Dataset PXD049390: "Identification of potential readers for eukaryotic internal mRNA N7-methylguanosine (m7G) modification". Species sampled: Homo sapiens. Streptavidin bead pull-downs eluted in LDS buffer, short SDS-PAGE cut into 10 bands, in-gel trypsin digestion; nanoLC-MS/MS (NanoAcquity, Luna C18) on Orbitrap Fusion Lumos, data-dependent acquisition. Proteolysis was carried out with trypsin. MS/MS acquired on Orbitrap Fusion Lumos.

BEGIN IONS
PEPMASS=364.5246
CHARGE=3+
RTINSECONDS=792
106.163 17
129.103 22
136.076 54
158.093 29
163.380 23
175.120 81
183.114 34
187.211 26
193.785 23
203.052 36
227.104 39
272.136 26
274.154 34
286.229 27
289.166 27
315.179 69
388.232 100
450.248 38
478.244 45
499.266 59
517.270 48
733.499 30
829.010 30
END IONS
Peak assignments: {"136.076": "imm(Y)", "158.093": "b3++", "175.120": "y1+", "227.104": "int. PE", "272.136": "y2-NH3+", "289.166": "y2+", "315.179": "b3+", "388.232": "y3+", "450.248": "a4+", "478.244": "b4+", "499.266": "y4-H2O+", "517.270": "y4+"}
Possible identities: {"GTRYPEVNR": 0.99}
Modifications: none | Monoisotopic mass: 1090.5520 Da | Precursor error: +0.0 ppm | Explained intensity: 67% | Backbone bonds with an ion: 6 of 8 | Source protein: Death domain-associated protein 6 (DAXX, Q9UER7) | Location: 261-269 | Organism: Homo sapiens | Measured neutral mass: 1090.552 Da | Order taken from the database: G1-R3